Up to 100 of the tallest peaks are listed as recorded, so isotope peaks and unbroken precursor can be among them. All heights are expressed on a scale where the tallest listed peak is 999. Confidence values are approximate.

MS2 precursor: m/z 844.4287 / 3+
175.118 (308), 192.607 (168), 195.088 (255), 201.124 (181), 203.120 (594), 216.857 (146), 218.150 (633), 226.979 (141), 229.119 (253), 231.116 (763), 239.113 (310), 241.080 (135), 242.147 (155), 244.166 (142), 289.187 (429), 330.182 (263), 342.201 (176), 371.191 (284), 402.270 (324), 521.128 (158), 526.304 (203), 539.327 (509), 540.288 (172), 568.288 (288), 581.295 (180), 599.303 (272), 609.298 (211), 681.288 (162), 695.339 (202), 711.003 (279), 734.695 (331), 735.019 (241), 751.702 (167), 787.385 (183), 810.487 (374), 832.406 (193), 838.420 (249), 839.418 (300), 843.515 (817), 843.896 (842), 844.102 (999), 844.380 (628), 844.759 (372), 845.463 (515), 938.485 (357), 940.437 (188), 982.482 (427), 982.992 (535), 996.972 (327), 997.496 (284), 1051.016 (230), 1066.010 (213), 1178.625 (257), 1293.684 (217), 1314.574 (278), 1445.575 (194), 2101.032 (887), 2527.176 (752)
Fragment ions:
mz,ion
195.088,internal HG
201.124,y(2)-NH3
203.120,a(2)
218.150,y(2)
231.116,b(2)
239.113,internal TH
289.187,y(3)
330.182,b(3)
371.191,internal GVDV
402.270,y(4)
539.327,y(5)
568.288,b(5)
581.295,y(12)-NH3^2
734.695,y(22)^3
810.487,y(8)
838.420,p-H2O^3
839.418,b(8)
938.485,b(9)
940.437,b(19)^2
982.482,y(20)^2
982.992,y(20)^2 M+1
996.972,b(20)^2
1051.016,y(21)^2
1178.625,y(12)
2101.032,y(21)
Best hit: VMVTHGVDVTAQDSSGHSALHIAAK, 0.99
Modified residues: none
Error: +1.8 ppm
Bonds covered: 13 of 24
Precursor neutral mass: 2530.264 Da

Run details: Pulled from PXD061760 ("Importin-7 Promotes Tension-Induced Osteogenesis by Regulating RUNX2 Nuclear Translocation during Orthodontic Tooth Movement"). The sample was prepared from Rattus norvegicus. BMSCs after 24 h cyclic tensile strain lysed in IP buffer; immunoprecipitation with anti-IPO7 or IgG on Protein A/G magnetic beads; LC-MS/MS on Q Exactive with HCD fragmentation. Sample details: material: bone marrow mesenchymal stem cells (lysate); pull-down: anti-IPO7 antibody; extract: immunoprecipitate. Proteolysis was carried out with trypsin. The peptides were measured on Q Exactive. Fragment m/z values are singly charged equivalents where a charge could be assigned, and as recorded otherwise.